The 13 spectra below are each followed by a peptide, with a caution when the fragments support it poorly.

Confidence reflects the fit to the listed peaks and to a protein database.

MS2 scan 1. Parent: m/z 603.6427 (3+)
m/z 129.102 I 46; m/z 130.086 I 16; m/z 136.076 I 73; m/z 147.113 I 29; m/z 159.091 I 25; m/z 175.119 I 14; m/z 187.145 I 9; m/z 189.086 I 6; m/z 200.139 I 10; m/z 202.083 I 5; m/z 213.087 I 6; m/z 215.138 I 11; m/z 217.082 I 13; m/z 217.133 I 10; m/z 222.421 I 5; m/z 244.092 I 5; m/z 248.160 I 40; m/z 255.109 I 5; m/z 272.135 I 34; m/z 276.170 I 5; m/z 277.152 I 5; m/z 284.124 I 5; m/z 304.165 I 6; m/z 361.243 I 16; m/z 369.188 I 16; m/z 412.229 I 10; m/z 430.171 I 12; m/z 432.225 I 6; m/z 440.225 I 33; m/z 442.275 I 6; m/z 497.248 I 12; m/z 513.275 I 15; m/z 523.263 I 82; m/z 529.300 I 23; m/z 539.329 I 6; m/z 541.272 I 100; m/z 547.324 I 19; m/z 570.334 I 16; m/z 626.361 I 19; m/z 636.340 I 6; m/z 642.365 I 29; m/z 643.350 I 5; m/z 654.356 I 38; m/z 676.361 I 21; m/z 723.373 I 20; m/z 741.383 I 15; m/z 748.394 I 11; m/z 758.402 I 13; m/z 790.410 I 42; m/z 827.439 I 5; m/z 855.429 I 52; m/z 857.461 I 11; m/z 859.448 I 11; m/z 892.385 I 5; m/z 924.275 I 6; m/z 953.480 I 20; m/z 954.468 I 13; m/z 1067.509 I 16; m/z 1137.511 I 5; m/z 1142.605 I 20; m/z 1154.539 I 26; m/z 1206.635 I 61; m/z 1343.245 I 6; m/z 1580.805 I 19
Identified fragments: 147.113 y1 +K, 248.160 y2 +T, 361.243 y3 +I, 547.324 y4 +W, 676.361 y5 +E, 790.410 y6 +N, 953.480 y7 +Y, 1067.509 y8 +N, 1154.539 y9 +S, 272.135 b2 +RD, 369.188 b3 +P, 440.225 b4 +A, 541.272 b5 +T, 654.356 b6 +L, 741.383 b7 +S, 855.429 b8 +N, 129.102 y1-18, 130.086 y1-17, 1137.511 y9-17, 255.109 b2-17, 523.263 b5-18, 636.340 b6-18, 723.373 b7-18, 412.229 a4, 513.275 a5, 626.361 a6, 827.439 a8, 187.145 int. TL-28, 202.083 int. SN, 213.087 int. DP, 215.138 int. TL, 244.092 int. NE, 284.124 int. DPA, 430.171 int. NEW, 136.076 imm Y, 159.091 imm W
Best match: RDPATLSNYNEWITK with an M+1 precursor
Confidence in the match: 90%

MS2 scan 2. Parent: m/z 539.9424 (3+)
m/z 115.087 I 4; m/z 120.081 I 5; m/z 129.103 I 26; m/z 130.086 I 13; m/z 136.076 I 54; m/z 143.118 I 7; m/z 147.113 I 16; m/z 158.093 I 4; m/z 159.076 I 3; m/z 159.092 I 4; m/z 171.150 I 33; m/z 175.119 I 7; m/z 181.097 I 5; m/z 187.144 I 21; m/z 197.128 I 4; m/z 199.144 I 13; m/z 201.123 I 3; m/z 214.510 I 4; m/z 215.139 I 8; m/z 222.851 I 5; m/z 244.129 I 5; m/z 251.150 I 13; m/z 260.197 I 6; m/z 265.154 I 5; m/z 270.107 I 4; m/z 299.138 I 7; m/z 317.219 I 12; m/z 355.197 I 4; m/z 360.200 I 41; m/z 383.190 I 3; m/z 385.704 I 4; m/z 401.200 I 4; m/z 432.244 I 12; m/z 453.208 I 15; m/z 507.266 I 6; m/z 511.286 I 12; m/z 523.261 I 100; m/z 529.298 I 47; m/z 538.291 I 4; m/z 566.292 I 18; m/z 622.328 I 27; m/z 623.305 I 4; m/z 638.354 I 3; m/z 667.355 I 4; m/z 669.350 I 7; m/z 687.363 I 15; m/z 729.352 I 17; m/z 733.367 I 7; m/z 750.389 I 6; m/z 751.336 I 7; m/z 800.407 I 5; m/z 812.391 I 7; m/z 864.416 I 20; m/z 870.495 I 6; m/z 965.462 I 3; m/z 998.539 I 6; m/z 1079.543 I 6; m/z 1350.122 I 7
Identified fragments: 147.113 y1 +K, 260.197 y2 +I, 317.219 y3 +G, 432.244 y4 +N[Deamidated], 529.298 y5 +P, 265.154 y5^2+, 687.363 y7 +GT, 453.208 b4, 566.292 b5 +L, 729.352 b6 +Y, 129.103 y1-18, 130.086 y1-17, 669.350 y7-18, 385.704 y8-18^2+, 812.391 b7-18, 270.107 int. PN[Deamidated]G, 383.190 int. PN[Deamidated]GI, 136.076 imm Y
Best match: SDIHLYTTGTPN[Deamidated]GIK
Confidence in the match: 99%

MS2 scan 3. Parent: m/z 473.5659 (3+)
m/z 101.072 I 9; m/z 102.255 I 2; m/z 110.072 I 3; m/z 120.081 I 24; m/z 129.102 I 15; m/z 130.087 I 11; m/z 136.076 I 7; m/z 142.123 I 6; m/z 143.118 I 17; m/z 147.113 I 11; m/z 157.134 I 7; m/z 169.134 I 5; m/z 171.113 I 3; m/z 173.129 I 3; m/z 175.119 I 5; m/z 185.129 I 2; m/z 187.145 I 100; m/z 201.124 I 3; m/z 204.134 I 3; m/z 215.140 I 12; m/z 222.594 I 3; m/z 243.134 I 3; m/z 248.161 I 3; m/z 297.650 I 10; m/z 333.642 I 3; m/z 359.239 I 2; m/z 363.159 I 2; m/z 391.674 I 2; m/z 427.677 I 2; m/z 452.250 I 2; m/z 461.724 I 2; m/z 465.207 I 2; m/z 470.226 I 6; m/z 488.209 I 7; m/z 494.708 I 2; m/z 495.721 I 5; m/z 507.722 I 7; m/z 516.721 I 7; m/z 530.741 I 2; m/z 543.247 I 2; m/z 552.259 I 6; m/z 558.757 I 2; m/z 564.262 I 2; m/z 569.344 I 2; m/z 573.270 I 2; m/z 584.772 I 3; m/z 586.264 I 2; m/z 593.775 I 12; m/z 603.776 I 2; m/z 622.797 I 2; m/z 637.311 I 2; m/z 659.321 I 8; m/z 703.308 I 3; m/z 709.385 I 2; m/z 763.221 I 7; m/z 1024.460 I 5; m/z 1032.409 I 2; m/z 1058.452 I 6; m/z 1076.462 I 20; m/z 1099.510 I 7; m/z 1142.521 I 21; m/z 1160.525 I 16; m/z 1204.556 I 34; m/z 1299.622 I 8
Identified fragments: 147.113 y1 +K, 248.161 y2 +T, 452.250 y4 +GF, 709.385 y7 +SGI, 495.721 y9^2+ +QD[Cation:Ca], 552.259 y10^2+ +I, 1204.556 y11 +T, 659.321 y12^2+ +L, 215.140 b2 +TL, 1024.460 b10, 129.102 y1-18, 130.087 y1-17, 543.247 y10-18^2+, 593.775 y11-18^2+, 1299.622 y12-18, 187.145 a2, 143.118 int. GI-28, 171.113 int. GI, 101.072 imm Q, 120.081 imm F
Best match: TLTIQDSGIGFTK + a calcium ion in place of two protons (+37.947 Da) (site open)
Confidence in the match: 90%

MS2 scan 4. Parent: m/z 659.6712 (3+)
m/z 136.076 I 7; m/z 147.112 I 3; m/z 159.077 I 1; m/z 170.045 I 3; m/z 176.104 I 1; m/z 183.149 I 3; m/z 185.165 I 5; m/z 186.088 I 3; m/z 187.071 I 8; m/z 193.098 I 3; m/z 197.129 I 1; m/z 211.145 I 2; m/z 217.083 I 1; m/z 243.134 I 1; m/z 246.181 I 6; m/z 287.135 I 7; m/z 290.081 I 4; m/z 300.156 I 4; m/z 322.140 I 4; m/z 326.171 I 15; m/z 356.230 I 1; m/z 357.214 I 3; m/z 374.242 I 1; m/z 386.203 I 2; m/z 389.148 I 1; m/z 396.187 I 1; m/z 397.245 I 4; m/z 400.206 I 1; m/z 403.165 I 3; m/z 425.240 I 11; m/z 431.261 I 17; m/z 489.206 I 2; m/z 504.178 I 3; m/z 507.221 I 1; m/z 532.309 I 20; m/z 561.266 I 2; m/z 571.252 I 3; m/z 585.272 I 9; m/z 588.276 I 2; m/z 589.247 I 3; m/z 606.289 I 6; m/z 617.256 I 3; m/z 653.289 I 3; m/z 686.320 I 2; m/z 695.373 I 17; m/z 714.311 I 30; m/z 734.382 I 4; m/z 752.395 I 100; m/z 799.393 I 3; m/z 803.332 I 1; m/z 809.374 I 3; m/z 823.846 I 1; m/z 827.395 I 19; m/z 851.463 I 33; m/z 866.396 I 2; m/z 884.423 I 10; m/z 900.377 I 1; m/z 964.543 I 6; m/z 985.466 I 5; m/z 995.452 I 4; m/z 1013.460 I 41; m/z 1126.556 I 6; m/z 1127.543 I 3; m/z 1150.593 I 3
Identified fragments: 147.112 y1 +K, 246.181 y2 +V, 374.242 y3 +Q, 431.261 y4 +G, 532.309 y5 +T, 695.373 y6 +Y, 752.395 y7 +G, 851.463 y8 +V, 964.543 y9 +L, 1150.593 y11 +GE, 211.145 b2 +PL, 326.171 b3 +D, 425.240 b4 +V, 585.272 b5 +C[Carbamidomethyl], 714.311 b6 +E, 827.395 b7 +I, 884.423 b8 +G, 1013.460 b9 +E, 1126.556 b10 +L, 356.230 y3-18, 357.214 y3-17, 734.382 y7-18, 809.374 b7-18, 866.396 b8-18, 995.452 b9-18, 183.149 a2, 397.245 a4, 686.320 a6, 985.466 a9, 159.077 int. TG, 186.088 int. GQ, 187.071 int. GE, 243.134 int. EI, 287.135 int. TGQ, 290.081 int. C[Carbamidomethyl]E, 300.156 int. EIG, 322.140 int. GYT, 386.203 int. TGQV, 389.148 int. VC[Carbamidomethyl]E, 403.165 int. C[Carbamidomethyl]EI, 504.178 int. DVC[Carbamidomethyl]E, 136.076 imm Y
Best match: PLDVC[Carbamidomethyl]EIGELVGYTGQVK
Confidence in the match: 99%

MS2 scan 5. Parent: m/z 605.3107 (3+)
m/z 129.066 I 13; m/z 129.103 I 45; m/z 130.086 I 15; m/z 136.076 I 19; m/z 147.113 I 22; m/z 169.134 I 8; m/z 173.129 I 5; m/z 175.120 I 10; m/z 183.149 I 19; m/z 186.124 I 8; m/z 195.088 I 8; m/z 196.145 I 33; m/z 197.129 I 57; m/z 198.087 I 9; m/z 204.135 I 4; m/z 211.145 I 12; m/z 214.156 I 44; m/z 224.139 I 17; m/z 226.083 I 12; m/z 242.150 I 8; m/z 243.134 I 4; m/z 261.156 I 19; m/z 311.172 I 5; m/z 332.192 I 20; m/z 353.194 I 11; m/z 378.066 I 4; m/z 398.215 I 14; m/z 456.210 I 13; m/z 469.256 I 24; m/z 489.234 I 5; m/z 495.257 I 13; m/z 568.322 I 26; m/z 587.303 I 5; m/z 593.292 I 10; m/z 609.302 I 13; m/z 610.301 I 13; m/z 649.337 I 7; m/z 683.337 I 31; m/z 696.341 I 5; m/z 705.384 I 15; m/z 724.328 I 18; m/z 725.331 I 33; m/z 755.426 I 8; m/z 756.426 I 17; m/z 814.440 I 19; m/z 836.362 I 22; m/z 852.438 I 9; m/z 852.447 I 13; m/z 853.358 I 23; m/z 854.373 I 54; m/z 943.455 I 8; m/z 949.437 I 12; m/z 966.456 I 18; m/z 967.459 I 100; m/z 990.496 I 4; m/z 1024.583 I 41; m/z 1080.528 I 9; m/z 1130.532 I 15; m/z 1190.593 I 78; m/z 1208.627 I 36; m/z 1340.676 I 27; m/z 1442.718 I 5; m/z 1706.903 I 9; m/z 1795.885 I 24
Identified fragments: 147.113 y1 +K, 204.135 y2 +G, 261.156 y3 +G, 398.215 y4 +H, 469.256 y5 +A, 568.322 y6 +V, 705.384 y7 +H, 353.194 y7^2+, 852.447 y8 +F, 1130.532 y10 +YD, 1340.676 y12 +PL, 129.103 y1-18, 130.086 y1-17, 186.124 y2-18, 226.083 b2-18, 456.210 b4-17, 943.455 b8-18, 489.234 int. PLYD, 136.076 imm Y
Best match: QDKTPLYDFHVAHGGK with an M+1 precursor
Confidence in the match: 90%

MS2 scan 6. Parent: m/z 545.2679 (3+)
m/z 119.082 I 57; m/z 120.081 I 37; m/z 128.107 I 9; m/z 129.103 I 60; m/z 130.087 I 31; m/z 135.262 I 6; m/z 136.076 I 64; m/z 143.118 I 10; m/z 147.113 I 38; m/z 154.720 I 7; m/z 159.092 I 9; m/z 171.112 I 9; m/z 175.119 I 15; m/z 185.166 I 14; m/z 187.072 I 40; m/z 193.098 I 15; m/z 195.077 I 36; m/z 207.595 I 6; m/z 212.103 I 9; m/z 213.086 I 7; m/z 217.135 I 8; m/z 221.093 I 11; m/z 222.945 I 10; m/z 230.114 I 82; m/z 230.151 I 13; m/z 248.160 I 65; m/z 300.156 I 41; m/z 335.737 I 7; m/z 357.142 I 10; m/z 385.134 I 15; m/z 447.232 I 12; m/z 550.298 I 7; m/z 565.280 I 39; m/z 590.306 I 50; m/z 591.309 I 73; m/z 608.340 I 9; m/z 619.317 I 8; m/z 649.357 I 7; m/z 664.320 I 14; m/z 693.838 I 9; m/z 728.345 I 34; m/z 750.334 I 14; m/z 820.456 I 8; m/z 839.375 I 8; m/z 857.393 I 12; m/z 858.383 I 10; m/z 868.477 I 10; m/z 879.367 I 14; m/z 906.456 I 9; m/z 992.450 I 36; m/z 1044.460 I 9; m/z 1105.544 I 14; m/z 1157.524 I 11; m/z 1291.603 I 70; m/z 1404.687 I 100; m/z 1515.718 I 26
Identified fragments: 147.113 y1 +K, 248.160 y2 +T, 565.280 y5 +STE, 728.345 y6 +Y, 879.367 y7 +E[Cation:Na], 992.450 y8 +L, 1105.544 y9 +L, 1291.603 y11 +GE, 1404.687 y12 +I, 230.114 b2 +TQ, 906.456 b8, 129.103 y1-18, 130.087 y1-17, 230.151 y2-18, 693.838 y12-18^2+, 1515.718 y13-17, 212.103 b2-18, 213.086 b2-17, 143.118 int. IG-28, 171.112 int. IG, 187.072 int. GE, 300.156 int. IGE, 136.076 imm Y
Best match: TQIGELLEYSTETK with a sodium ion in place of a proton (+21.982 Da) (unlocalised)
Confidence in the match: 90%

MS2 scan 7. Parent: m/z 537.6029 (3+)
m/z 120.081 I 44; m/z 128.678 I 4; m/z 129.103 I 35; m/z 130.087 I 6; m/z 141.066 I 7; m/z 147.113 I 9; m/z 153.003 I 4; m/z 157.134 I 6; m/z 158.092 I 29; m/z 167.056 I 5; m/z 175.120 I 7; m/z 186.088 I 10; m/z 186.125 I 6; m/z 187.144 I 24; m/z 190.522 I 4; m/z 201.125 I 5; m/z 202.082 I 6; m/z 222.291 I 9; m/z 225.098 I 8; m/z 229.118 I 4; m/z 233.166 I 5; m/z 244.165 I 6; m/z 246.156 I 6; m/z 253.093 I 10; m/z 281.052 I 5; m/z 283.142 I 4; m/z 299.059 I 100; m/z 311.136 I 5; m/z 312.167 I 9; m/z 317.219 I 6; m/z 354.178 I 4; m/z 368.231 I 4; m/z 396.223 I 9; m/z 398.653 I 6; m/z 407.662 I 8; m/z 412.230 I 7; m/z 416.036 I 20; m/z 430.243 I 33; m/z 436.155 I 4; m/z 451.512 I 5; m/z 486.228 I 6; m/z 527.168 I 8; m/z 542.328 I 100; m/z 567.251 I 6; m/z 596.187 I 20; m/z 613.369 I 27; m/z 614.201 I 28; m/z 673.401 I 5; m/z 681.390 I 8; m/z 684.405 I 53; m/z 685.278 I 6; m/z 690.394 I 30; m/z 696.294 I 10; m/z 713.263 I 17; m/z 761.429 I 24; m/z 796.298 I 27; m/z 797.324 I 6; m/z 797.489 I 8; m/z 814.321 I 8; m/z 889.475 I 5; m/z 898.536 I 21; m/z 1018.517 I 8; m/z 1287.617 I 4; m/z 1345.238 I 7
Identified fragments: 147.113 y1 +K, 317.219 y3 +GL, 542.328 y5 +PQ, 613.369 y6 +A, 684.405 y7 +A, 797.489 y8 +I, 898.536 y9 +T, 253.093 b2 +HN[Deamidated], 527.168 b5 +GGC[Carbamidomethyl], 614.201 b6 +S, 713.263 b7 +V, 814.321 b8 +T, 407.662 b8^2+, 129.103 y1-18, 130.087 y1-17, 596.187 b6-18, 796.298 b8-18, 398.653 b8-18^2+, 225.098 a2, 685.278 a7, 283.142 int. PQG, 354.178 int. APQG, 396.223 int. PQGL
Best match: HN[Deamidated]GGC[Carbamidomethyl]SVTIAAPQGLK
Confidence in the match: 98%

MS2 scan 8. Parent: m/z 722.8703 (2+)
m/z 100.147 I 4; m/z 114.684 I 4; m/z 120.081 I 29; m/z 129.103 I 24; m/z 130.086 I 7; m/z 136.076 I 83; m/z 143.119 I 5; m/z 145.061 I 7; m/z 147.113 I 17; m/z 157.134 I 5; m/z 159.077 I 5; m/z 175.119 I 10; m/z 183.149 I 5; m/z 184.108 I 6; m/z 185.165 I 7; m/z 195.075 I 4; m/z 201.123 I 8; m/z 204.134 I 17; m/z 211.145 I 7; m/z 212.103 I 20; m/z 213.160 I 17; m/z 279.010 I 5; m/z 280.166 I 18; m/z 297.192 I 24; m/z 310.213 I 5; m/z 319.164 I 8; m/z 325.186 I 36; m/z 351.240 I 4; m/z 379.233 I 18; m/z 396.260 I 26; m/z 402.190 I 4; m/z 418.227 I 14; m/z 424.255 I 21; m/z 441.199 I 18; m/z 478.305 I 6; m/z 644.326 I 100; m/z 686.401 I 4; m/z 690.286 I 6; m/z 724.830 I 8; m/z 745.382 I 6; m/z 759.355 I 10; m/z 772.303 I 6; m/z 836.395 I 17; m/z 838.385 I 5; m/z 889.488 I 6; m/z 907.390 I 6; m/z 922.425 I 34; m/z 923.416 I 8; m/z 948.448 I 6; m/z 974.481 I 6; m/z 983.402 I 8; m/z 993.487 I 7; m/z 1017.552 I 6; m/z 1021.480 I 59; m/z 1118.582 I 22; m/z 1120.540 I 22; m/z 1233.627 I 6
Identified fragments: 147.113 y1 +K, 204.134 y2 +G, 319.164 y3 +D, 418.227 y4 +V, 644.326 y6 +PE, 759.355 y7 +D, 922.425 y8 +Y, 1021.480 y9 +V, 1120.540 y10 +V, 1233.627 y11 +L, 212.103 b2 +[Carbamidomethyl]-GP, 325.186 b3 +L, 424.255 b4 +V, 129.103 y1-18, 130.086 y1-17, 184.108 a2, 297.192 a3, 396.260 a4, 183.149 int. PL-28, 185.165 int. LV-28, 211.145 int. PL, 213.160 int. LV, 310.213 int. PLV, 441.199 int. DPEV, 136.076 imm Y
Best match: [Carbamidomethyl]-GPLVVYDPEVDGK
Confidence in the match: 70%

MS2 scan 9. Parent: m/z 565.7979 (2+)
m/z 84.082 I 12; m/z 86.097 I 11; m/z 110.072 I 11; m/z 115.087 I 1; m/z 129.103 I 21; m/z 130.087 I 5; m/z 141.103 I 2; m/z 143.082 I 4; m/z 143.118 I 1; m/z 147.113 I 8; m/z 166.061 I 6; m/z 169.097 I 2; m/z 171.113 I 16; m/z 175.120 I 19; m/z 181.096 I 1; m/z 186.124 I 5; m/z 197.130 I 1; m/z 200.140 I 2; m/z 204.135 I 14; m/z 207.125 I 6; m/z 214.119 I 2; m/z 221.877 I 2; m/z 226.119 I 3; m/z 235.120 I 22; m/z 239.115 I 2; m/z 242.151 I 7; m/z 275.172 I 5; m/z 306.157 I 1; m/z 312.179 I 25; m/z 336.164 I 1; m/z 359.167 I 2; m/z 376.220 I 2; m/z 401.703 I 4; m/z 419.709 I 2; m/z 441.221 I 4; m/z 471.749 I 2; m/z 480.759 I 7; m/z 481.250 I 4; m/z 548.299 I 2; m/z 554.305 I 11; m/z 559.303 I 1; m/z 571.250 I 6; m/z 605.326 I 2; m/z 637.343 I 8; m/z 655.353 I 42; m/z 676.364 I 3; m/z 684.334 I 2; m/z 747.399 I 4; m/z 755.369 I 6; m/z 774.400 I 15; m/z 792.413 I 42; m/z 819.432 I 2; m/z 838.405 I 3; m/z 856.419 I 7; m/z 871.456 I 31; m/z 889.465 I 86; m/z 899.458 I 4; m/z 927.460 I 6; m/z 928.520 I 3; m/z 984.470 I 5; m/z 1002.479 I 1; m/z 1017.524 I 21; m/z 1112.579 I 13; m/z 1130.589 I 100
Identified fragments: 147.113 y1 +K, 204.135 y2 +G, 275.172 y3 +A, 376.220 y4 +T, 928.520 y9, 359.167 b3 +SDR, 571.250 b5 +PD, 684.334 b6 +L, 755.369 b7 +A, 856.419 b8 +T, 927.460 b9 +A, 984.470 b10 +G, 129.103 y1-18, 130.087 y1-17, 186.124 y2-18, 838.405 b8-18, 419.709 b8-18^2+, 899.458 a9, 1130.589 parent, 84.082 imm K-17, 86.097 imm L/I
Best match: SDRPDLATAGK
Confidence in the match: 90%

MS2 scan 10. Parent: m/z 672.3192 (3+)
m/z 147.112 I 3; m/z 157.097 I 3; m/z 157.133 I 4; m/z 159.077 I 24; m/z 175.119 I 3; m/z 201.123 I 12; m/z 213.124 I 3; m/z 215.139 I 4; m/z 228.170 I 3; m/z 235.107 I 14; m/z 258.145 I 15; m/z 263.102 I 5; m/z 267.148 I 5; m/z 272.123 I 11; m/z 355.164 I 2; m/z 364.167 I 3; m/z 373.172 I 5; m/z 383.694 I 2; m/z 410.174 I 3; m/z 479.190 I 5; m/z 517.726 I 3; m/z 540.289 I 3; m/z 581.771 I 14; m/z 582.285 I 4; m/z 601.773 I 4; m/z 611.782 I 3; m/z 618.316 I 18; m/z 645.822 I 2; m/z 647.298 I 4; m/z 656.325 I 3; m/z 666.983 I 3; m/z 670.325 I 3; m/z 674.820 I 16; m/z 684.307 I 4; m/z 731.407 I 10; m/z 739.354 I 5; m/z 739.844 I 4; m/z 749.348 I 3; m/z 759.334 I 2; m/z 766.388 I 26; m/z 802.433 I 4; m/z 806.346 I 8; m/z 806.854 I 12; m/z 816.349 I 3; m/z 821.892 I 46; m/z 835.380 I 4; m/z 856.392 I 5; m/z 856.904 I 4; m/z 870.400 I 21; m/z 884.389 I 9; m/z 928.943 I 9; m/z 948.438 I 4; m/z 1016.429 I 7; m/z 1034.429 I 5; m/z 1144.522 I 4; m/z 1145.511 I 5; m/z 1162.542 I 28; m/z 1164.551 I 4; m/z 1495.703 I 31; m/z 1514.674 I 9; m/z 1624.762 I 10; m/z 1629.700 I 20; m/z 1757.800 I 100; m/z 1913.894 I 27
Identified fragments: 147.112 y1 +K, 1162.542 y11, 581.771 y11^2+, 674.820 y13^2+ +SV, 1495.703 y14 +F, 821.892 y15^2+ +F, 1757.800 y16 +D, 928.943 y17^2+ +V, 1913.894 y18 +G, 159.077 b2 +TG, 258.145 b3 +V, 373.172 b4 +D, 1144.522 y11-18, 1145.511 y11-17, 739.354 y14-18^2+, 739.844 y14-17^2+, 1624.762 y15-18, 870.400 y16-18^2+, 948.438 y18-18^2+, 355.164 b4-18, 157.097 int. GV, 235.107 int. FS, 263.102 int. DF, 272.123 int. GVD, 410.174 int. DFF
Best match: TGVDFFSVPIELGPNGAEK, carrying a calcium ion in place of two protons (+37.947 Da) at an undetermined site
Confidence in the match: 40%

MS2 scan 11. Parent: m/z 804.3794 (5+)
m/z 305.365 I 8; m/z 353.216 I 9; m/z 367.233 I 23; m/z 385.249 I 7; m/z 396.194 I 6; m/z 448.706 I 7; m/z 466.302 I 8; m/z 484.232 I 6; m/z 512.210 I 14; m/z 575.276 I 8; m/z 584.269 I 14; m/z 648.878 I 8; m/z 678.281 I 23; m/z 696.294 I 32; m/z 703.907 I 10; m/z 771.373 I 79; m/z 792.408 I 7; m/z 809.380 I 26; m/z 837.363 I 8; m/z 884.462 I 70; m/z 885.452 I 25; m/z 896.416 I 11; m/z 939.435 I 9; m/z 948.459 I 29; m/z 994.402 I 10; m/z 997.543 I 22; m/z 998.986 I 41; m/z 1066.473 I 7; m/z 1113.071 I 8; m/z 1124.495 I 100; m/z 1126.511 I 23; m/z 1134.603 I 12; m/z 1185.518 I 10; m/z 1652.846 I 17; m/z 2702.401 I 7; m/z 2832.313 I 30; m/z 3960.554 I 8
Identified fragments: 771.373 y7, 884.462 y8 +L, 997.543 y9 +I, 1134.603 y10 +H, 1652.846 y15, 948.459 y17^2+ +EN, 998.986 y18^2+ +T, 2832.313 y25, 512.210 b5, 696.294 b7 +PS, 809.380 b8 +I, 896.416 b9 +S, 448.706 b9^2+, 1185.518 b12 +STT, 678.281 b7-18, 396.194 b8-18^2+, 1066.473 b11-18, 584.269 b12-18^2+, 484.232 int. AFQH
Best match: HTN[Deamidated]SAPSISSTTPC[Carbamidomethyl]SYTNLTENATAFQHILPSSTSHR with an M+1 precursor
Confidence in the match: 90%

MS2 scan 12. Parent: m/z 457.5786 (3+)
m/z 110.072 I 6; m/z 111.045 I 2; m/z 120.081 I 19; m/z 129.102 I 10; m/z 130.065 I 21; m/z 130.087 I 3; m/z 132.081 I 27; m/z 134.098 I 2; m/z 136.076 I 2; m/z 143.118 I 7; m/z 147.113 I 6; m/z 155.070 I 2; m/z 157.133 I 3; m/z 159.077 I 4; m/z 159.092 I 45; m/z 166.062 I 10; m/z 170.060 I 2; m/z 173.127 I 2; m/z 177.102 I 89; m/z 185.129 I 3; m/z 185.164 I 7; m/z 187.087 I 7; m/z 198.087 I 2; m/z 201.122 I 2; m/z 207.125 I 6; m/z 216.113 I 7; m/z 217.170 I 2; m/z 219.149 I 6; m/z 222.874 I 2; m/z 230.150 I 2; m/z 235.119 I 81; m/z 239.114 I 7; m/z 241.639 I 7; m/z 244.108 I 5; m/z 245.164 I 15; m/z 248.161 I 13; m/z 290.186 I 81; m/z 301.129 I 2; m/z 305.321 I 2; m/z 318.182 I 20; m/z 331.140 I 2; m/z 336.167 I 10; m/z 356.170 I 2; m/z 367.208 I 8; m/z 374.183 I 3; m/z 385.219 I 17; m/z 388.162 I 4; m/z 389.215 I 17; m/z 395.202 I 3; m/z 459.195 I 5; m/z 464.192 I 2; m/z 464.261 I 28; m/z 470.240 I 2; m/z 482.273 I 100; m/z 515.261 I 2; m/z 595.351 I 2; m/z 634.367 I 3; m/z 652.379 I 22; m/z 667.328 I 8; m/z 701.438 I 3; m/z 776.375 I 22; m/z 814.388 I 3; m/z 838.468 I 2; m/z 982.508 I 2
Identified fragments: 147.113 y1 +K, 248.161 y2 +T, 385.219 y3 +H, 482.273 y4 +P, 241.639 y4^2+, 595.351 y5 +I, 652.379 y6 +G, 838.468 y7 +W, 982.508 y9 +SG, 318.182 b2 +[Carbamidomethyl]-FI, 389.215 b3 +A, 776.375 b7, 129.102 y1-18, 130.087 y1-17, 230.150 y2-18, 367.208 y3-18, 464.261 y4-18, 634.367 y6-18, 515.261 b5-18, 177.102 a1, 290.186 a2, 157.133 int. IA-28, 159.077 int. AS, 185.129 int. IA, 207.125 int. PH-28, 216.113 int. GW-28, 235.119 int. PH, 239.114 int. HT, 244.108 int. GW, 301.129 int. GWG, 331.140 int. SGW, 336.167 int. PHT, 388.162 int. SGWG, 110.072 imm H, 120.081 imm F, 159.092 imm W
Best match: [Carbamidomethyl]-FIASGWGIPHTK
Confidence in the match: 75%

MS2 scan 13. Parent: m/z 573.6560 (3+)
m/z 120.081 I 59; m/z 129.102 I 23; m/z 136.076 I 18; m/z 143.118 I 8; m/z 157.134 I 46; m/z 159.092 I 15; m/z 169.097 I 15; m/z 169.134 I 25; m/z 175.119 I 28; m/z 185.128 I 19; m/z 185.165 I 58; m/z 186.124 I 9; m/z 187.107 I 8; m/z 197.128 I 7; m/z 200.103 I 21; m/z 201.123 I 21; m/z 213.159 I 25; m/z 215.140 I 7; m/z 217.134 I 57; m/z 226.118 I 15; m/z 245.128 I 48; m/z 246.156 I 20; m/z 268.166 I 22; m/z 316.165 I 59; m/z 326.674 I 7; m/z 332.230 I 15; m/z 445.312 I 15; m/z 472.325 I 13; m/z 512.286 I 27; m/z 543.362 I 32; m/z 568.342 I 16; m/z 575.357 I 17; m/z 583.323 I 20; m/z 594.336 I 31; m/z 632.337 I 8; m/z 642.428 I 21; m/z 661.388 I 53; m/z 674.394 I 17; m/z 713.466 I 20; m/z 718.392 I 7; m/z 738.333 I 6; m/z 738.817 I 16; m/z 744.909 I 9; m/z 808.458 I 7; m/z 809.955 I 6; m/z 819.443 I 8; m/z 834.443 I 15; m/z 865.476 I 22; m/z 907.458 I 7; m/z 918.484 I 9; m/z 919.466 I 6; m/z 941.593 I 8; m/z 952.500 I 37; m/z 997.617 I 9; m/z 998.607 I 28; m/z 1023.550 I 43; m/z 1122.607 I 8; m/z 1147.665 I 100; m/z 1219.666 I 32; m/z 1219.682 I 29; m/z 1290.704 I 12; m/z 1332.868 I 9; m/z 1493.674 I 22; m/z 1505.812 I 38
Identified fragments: 332.230 y2 +KK[Carbamidomethyl], 445.312 y3 +I, 661.388 y5 +SE, 808.458 y6 +F, 865.476 y7 +G, 952.500 y8 +S, 1023.550 y9 +A, 1122.607 y10 +V, 1219.666 y11 +P, 1290.704 y12 +A, 185.128 b2 +AL, 186.124 y1-18, 187.107 y1-17, 157.134 a2, 268.166 int. APV, 316.165 int. PFA, 512.286 int. PFAPV, 583.323 int. PFAPVA, 120.081 imm F
Best match: ALPFAPVASGFSEIKK[Carbamidomethyl]
Confidence in the match: 40%
Close rivals: ALPFAPVASGFSEIK[Carbamidomethyl]K [35%]

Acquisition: The biological source of the sample is Verticillium dahliae JR2. Protease for the digest: trypsin. The instrument was Q Exactive HF. Processing: isotope clusters collapsed and converted to charge 1; other peaks left as measured.